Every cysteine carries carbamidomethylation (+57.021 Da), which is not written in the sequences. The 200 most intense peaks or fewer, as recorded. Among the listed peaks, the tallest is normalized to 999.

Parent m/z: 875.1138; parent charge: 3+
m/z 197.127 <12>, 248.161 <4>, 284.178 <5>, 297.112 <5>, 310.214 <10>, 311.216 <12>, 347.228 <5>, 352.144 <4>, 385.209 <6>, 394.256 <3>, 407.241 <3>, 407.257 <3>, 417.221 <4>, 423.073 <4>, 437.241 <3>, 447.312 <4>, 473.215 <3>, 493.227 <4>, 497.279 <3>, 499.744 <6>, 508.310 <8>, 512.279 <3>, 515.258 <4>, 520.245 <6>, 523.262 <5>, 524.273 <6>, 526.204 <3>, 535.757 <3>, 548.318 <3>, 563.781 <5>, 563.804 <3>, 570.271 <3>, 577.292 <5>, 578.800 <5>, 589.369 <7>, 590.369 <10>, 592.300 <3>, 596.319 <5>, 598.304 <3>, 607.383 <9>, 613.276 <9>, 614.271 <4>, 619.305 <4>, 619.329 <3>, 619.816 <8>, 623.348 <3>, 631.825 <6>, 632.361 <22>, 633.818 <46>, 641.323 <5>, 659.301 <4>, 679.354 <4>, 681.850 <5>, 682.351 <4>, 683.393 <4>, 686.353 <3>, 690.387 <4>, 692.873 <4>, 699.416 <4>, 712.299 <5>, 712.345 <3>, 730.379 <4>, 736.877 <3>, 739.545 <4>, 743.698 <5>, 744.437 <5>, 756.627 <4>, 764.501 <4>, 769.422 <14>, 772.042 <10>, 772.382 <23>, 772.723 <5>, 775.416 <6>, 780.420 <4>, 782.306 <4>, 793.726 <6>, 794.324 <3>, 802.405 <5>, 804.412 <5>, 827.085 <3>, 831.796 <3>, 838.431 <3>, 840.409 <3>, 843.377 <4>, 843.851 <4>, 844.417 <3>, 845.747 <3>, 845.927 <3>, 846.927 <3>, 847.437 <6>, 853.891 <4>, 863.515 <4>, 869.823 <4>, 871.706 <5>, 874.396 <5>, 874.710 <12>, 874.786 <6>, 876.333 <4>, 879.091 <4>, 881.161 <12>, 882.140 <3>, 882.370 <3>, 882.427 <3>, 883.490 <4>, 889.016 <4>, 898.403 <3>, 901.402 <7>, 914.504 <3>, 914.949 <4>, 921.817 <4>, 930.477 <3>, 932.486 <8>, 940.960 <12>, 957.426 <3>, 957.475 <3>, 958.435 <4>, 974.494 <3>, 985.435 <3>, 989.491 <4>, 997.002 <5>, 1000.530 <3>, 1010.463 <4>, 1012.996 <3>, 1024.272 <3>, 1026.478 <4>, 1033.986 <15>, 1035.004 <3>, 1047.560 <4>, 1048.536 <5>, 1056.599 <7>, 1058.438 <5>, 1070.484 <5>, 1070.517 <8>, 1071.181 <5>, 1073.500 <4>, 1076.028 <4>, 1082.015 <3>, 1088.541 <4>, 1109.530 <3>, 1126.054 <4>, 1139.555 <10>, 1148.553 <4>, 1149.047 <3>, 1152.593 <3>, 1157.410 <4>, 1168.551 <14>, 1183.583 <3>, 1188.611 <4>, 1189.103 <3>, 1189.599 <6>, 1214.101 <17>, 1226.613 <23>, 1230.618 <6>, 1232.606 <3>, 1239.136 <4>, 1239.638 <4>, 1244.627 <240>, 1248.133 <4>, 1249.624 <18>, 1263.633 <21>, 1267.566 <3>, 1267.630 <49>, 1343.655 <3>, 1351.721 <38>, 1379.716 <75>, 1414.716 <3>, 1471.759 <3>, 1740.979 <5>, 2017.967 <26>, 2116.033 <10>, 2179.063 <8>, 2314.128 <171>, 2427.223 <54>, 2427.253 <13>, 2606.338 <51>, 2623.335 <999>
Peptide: PVLPTVHYNMGGIPTNYHGEVVTK
Probability correct: 0.90
Theoretical neutral mass: 2622.3264 Da; Precursor error: -2.6 ppm; Intensity explained: 72%; Backbone bonds with an ion: 16 of 23; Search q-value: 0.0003; Protein match: Succinate dehydrogenase flavoprotein subunit (CCNA_03642, A0A0H3CCQ9); Taxon: Caulobacter vibrioides; Stretches of unproven order: P4-T5, Y8-M10, P14-N16, G19-V21
Annotation:
y_2	248.161
y_3	347.228
y_6	632.361
y_7	769.422
y_7^2	385.209
y_8	932.486
y_11	1244.627
y_12^2	679.354
y_13	1414.716
y_14	1471.759
y_19	2116.033
y_21	2314.128
y_21^3	772.042
y_22	2427.223
y_22^2	1214.101
y_23^2	1263.633
b_2	197.127
b_3	310.214
b_5	508.310
b_6	607.383
b_7	744.437
b_10	1152.593
b_12^2	633.818
b_13	1379.716
b_22^2	1188.611
b_23^2	1239.136
y_9-17^2	515.258
y_11-18	1226.613
y_21-18^2	1148.553
b_6-18	589.369
b_13-17^2	681.850
b_14-17^2	730.379
b_23-17^2	1230.618
a_13	1351.721
precursor	2623.335
internal PTNYH	613.276
internal PTVHYN	712.345
b_13-17^2+i	682.351
y_21^3+i	772.382
y_21^3+2i	772.723
y_21-18^2+i	1149.047
b_22^2+i	1189.103
b_22^2+2i	1189.599
b_23^2+i	1239.638

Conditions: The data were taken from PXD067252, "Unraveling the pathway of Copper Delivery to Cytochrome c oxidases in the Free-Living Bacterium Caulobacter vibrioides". Sample origin: Caulobacter vibrioides NA1000. Conditions of this sample: strain: NA1000; material: whole cells. Proteolysis was carried out with trypsin. Spectrometer: timsTOF Pro.